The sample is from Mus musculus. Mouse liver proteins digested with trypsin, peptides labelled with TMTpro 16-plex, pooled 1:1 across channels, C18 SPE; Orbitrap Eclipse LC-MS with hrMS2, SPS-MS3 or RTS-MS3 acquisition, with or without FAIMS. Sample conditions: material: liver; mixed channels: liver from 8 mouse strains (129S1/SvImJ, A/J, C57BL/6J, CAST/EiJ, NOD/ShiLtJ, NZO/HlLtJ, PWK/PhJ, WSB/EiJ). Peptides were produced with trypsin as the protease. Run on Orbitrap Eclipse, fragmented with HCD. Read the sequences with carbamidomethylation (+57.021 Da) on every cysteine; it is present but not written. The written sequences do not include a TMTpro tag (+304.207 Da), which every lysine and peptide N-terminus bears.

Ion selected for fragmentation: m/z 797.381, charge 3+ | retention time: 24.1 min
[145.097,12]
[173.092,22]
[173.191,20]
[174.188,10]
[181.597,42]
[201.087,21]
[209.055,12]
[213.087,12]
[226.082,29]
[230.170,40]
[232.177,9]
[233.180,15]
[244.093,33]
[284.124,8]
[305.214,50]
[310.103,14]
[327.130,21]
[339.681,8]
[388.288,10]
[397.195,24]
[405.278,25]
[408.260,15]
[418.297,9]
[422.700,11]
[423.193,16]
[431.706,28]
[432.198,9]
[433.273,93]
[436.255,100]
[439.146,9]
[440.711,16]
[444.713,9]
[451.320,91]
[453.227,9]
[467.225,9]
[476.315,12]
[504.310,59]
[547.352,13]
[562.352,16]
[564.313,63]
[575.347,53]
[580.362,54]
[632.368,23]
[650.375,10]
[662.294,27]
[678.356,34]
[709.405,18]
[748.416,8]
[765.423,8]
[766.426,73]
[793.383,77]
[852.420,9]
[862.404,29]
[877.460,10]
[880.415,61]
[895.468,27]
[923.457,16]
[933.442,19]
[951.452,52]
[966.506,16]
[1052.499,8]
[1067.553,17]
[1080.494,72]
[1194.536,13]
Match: MQNDSAENETAEGEEK
Estimated confidence: 99%
Mods: only the fixed ones | Calculated mass: 2389.1200 Da | Explained intensity: 61% | Cleavages seen: 15 of 15 | Neutral mass: 2389.121 Da
Matched peaks: 145.10 [int TA-CO], 173.09 [int TA], 201.09 [int AE], 226.08 [int EN-H2O], 244.09 [int EN], 305.21 [tag ion], 408.26 [a1], 436.26 [b1], 451.32 [y1], 562.35 [y2-H2O], 564.31 [b2], 580.36 [y2], 678.36 [b3], 709.41 [y3], 748.42 [y4-H2O], 766.43 [y4], 793.38 [b4], 852.42 [a5], 862.40 [b5-H2O], 877.46 [y5-H2O], 880.42 [b5], 895.47 [y5], 923.46 [a6], 933.44 [b6-H2O], 951.45 [b6], 966.51 [y6], 1052.50 [a7], 1067.55 [y7], 1080.49 [b7], 1194.54 [b8]